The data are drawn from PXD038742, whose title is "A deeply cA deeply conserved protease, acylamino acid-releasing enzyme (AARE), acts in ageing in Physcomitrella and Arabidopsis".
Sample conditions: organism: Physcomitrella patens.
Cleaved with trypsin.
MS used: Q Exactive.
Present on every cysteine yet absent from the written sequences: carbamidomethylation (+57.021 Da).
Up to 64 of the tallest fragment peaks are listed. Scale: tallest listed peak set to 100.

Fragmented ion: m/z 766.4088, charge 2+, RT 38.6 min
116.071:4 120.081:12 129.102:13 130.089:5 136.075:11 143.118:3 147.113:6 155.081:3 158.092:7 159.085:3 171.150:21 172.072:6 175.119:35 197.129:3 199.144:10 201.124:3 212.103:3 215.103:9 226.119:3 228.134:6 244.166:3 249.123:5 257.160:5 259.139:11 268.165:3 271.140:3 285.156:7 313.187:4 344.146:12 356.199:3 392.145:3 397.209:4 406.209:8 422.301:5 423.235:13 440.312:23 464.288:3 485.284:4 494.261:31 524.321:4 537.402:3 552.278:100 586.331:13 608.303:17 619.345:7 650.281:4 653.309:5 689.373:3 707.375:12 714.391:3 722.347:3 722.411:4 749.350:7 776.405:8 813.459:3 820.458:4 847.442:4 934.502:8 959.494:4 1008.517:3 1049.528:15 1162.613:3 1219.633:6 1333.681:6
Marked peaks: 494.261 y4, 171.150 a2, 608.303 y5, 1049.528 y9, 129.102 y1-H2O, 707.375 y6, 136.075 imm(Y), 199.144 b2, 934.502 y8, 285.156 internal NGL, 1333.681 y12, 1219.633 y11, 147.113 y1, 130.089 y1-NH3, 313.187 b3, 397.209 y3, 820.458 y7, 271.140 internal VNG, 1162.613 y10
Rank 1: VVNGLDNLVNPSYK
Chance of being right: 99%
PTMs: none
Precursor mass error: -0.8 ppm
Share of listed intensity explained: 33%
Backbone bonds with an ion: 11 of 13
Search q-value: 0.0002